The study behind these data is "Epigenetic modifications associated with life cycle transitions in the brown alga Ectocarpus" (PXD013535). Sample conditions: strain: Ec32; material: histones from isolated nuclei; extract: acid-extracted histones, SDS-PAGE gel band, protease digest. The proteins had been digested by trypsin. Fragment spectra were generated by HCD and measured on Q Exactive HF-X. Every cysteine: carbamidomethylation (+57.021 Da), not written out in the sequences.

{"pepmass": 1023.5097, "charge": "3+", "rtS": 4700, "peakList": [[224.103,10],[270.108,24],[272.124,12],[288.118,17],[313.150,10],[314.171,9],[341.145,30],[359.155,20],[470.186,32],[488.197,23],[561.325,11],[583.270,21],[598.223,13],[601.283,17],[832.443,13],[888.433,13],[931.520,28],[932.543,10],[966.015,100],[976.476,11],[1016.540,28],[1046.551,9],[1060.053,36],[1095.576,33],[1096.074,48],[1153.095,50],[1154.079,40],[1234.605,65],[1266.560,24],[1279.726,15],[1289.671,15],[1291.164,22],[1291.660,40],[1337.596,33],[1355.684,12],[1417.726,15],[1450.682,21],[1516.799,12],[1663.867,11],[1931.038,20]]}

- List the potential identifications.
  ESAAELYDASTPGLFVQSGVDVRDEATLK
Chance of being right: 99%

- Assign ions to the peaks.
  561.325	y5
832.443	y7
931.520	y8
1046.551	y9
1289.671	y12
1417.726	y13
1516.799	y14
1663.867	y15
1931.038	y18
966.015	y18(2+)
1016.540	y19(2+)
1060.053	y20(2+)
1095.576	y21(2+)
1153.095	y22(2+)
1291.164	y24(2+)
1355.684	y25(2+)
288.118	b3
359.155	b4
488.197	b5
601.283	b6
270.108	b3-18
341.145	b4-18
470.186	b5-18
583.270	b6-18
272.124	int(AAE)
314.171	int(AEL)
1096.074	y21(2+) 13C
1291.660	y24(2+) 13C

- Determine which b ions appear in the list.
  b3, b4, b5 and b6.

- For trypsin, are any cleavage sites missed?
  Yes, 1: after R23.